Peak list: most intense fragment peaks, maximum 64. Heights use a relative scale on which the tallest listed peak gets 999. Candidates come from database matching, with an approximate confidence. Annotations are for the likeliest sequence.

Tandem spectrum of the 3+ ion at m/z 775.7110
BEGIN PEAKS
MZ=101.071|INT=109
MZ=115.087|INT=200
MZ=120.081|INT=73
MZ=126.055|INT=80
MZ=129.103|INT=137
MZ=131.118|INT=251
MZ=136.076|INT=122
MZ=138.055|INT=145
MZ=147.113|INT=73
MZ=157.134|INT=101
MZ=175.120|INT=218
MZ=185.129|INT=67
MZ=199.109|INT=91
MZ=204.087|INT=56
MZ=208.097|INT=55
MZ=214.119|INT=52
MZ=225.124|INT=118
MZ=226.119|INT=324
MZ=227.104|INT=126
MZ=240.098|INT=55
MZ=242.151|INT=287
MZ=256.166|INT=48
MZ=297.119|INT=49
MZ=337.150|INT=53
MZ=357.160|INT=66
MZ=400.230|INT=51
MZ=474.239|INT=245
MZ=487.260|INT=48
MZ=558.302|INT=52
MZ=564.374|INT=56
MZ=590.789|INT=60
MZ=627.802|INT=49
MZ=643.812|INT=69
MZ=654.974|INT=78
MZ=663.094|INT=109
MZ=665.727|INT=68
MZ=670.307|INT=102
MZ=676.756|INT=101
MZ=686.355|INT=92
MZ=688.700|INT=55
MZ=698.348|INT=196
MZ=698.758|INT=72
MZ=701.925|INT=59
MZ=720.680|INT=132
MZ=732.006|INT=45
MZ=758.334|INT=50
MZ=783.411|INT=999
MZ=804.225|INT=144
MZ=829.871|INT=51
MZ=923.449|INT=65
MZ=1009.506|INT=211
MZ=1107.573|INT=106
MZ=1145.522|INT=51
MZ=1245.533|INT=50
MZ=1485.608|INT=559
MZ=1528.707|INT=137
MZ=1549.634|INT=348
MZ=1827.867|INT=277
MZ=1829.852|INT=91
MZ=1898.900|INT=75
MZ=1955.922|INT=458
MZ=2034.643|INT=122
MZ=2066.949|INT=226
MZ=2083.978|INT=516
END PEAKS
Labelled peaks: 175.120 y1, 400.230 y3, 487.260 y4, 558.302 y5, 686.355 y7, 783.411 y8, 1009.506 y10, 1827.867 y18, 1898.900 y19, 1955.922 y20, 2083.978 y21, 242.151 b2, 2066.949 y21-NH3, 225.124 b2-NH3, 226.119 internal PGA, 101.071 imm(Q)
Proposed peptides: {"LQQGAGLESPQGQPEPGAASPQR + a sodium ion in place of a proton (+21.982 Da) (site open)": 0.90}
Species: Homo sapiens

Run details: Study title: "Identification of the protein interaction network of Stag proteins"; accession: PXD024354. This sample is of Homo sapiens origin. Experimental condition: strain: HCT116 RAD21-mAID-mClover OsTIR1; material: chromatin-bound protein immunoprecipitate. Proteolytic enzyme: trypsin. Instrument | Q Exactive. Fragment peaks have been charge-reduced to 1+ wherever their charge could be determined.